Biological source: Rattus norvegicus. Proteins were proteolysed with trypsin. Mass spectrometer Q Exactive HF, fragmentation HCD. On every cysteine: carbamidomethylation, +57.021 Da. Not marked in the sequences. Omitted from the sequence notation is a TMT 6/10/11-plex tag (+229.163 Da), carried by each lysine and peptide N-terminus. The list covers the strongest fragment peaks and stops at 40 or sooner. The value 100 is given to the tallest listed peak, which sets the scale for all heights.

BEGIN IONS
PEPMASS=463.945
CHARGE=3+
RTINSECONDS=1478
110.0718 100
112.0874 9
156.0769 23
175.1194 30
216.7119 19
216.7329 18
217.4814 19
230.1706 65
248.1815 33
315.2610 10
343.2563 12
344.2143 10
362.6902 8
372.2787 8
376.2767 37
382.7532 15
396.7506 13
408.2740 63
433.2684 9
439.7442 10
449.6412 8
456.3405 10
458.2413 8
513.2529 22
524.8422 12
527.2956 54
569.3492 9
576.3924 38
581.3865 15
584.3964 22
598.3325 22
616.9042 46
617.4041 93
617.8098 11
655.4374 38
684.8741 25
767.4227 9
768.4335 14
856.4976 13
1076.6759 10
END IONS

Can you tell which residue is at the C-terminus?
Arginine (R).

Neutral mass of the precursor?
That works out to 1388.813 Da: (m/z − 1.00728) × 3.

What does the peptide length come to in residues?
Residues: 11.

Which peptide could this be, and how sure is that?
LLQAHAPSAPR
Estimated confidence: 99%

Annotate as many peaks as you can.
110.0718 is Imm-H, 112.0874 is Imm-R-NH3, 175.1194 is y(1), 230.1706 is cleaved tag, 315.2610 is a(1), 343.2563 is b(1), 396.7506 is b(5)++, 456.3405 is b(2), 527.2956 is y(5), 584.3964 is b(3), 598.3325 is y(6), 655.4374 is b(4)

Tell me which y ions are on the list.
y1, y5 and y6.